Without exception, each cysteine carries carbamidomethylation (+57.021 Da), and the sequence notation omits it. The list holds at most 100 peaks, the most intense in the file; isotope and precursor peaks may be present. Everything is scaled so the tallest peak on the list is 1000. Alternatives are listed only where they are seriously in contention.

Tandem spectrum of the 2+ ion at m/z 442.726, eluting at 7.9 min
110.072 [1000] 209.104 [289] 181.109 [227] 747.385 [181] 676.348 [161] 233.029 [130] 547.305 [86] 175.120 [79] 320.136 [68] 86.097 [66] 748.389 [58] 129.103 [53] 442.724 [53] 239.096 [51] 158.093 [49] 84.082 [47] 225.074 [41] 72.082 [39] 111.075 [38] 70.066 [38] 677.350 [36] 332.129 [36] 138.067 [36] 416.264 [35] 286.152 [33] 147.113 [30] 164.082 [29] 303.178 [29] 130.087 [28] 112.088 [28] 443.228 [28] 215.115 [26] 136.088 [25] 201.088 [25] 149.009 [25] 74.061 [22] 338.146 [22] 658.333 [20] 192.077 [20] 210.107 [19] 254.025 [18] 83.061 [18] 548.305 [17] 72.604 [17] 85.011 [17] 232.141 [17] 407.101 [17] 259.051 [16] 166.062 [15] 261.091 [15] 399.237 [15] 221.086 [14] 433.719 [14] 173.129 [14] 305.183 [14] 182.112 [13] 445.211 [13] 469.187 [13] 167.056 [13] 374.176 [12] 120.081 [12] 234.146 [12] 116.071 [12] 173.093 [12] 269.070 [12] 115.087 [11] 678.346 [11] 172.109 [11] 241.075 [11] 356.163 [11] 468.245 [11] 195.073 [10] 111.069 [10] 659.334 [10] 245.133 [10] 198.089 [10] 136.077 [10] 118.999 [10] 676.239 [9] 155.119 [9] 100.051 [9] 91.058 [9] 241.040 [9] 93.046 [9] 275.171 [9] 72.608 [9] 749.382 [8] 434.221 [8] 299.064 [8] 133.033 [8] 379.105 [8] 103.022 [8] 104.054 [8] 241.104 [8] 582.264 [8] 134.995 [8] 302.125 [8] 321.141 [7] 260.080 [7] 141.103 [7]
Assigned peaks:
ion	m/z
immonium H	110.072
b2	209.104
a2	181.109
y7	747.385
y6	676.348
y5	547.305
y1	175.120
b3-18	320.136
immonium L/I	86.097
y7 iso1	748.389
prec^2	442.724
y1-17	158.093
immonium H iso1	111.075
y6 iso1	677.350
internal-AEM	332.129
y4	416.264
y3-17	286.152
y3	303.178
immonium R-17	112.088
prec^2 iso1	443.228
y2-17	215.115
internal-AE	201.088
b3	338.146
y6-18	658.333
b2 iso1	210.107
y5 iso1	548.305
y2	232.141
internal-EM	261.091
y4-17	399.237
prec-18^2	433.719
a2 iso1	182.112
internal-AEML	445.211
b4	469.187
internal-EML	374.176
internal-AE-28	173.093
internal-EML-18	356.163
y6-18 iso1	659.334
internal-ML	245.133
prec-18^2 iso1	434.221
immonium M	104.054
b3-18 iso1	321.141
Ranked matches:
* HAEMLAGR, probability 99%
Modified residues: none
Theoretical neutral mass: 883.4334 Da
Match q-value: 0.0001
Protein: Bacterioferritin (bfr, Q1Q315)
Location: 55-62
Neutral mass: 883.437 Da
Stretches of unproven order: none

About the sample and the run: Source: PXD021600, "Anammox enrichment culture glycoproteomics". Species in the dataset: Candidatus Kuenenia stuttgartensis and Candidatus Brocadia sapporoensis. Experimental condition: material: enrichment culture biomass. Proteins were digested with trypsin. Which instrument and fragmentation? Q Exactive and HCD.